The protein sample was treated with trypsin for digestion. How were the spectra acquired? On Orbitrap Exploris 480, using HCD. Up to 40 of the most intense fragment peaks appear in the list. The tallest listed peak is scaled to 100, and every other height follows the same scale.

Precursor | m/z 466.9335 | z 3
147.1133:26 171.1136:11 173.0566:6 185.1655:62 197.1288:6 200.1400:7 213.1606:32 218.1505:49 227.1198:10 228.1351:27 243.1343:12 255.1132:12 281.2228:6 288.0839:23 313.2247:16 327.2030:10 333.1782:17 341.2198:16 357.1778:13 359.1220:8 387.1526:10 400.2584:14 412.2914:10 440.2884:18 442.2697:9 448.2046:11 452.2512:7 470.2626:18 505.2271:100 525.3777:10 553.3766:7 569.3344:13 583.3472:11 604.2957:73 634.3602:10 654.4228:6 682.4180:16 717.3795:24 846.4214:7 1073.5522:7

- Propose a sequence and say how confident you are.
  1. LVLGGLEIVGDDAK (prob. 99%)

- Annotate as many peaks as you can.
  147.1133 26 y1
171.1136 11 LG internal
173.0566 6 GD internal
185.1655 62 a2
197.1288 6 ?
200.1400 7 y2-H2O
213.1606 32 b2
218.1505 49 y2
227.1198 10 ?
228.1351 27 LGG internal
243.1343 12 LE internal
255.1132 12 ?
281.2228 6 ?
288.0839 23 GDD internal
313.2247 16 ?
327.2030 10 VLGG internal
333.1782 17 y3
341.2198 16 LGGL internal
357.1778 13 GGLE internal
359.1220 8 GDDA internal
387.1526 10 VGDD internal
400.2584 14 ?
412.2914 10 a5
440.2884 18 b5
442.2697 9 ?
448.2046 11 y4
452.2512 7 ?
470.2626 18 ?
505.2271 100 y5
525.3777 10 a6
553.3766 7 b6
569.3344 13 ?
583.3472 11 ?
604.2957 73 y6
634.3602 10 ?
654.4228 6 a7
682.4180 16 b7
717.3795 24 y7
846.4214 7 y8
1073.5522 7 y11

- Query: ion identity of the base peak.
  The signal at m/z 505.2271 corresponds to y5, namely the last 5 residues (GDDAK), charge 1+.

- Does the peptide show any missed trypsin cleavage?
  None.

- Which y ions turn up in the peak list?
  y1, y2, y3, y4, y5, y6, y7, y8 and y11.